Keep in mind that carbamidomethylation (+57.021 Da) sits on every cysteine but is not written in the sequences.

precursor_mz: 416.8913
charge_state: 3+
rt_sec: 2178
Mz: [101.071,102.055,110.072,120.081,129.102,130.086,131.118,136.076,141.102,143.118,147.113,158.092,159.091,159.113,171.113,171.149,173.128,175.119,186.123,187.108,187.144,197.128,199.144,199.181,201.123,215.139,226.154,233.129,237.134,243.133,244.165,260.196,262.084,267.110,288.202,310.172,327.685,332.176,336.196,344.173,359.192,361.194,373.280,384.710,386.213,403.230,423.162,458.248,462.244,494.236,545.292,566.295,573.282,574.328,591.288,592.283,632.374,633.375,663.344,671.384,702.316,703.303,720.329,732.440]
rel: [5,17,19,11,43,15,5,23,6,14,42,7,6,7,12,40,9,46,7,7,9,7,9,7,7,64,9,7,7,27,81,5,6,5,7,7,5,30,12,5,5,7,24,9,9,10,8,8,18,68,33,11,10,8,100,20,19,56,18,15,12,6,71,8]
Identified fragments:
147.113 → y1
244.165 → y2
359.192 → y3
545.292 → y5
237.134 → b2
494.236 → b5
591.288 → b6
129.102 → y1-H2O
130.086 → y1-NH3
226.154 → y2-H2O
566.295 → y11-H2O 2+
573.282 → b6-H2O
102.055 → imm. E
110.072 → imm. H
First choice: VHEAGPISVDPK
Est. probability: 99%
PTMs: none
Formula: C55H89N15O18
Error: +0.9 ppm
Cleavages seen: 7 of 11

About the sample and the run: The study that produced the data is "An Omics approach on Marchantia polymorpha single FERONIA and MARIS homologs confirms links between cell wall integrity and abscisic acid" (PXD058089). The sample is from Marchantia polymorpha. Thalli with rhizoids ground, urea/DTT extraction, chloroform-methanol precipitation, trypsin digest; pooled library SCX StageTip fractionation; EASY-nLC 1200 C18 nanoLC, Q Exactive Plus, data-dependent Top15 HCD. The sample: run type: fraction series; material: thallus with rhizoids; pooled conditions: Tak-1, Tak-2, Mpfer-1, Mpmri-1; extract: strong cation exchange fractionation; fraction: SCX fraction 8. Enzyme: trypsin. MS instrument: Q Exactive Plus | fragmentation: HCD.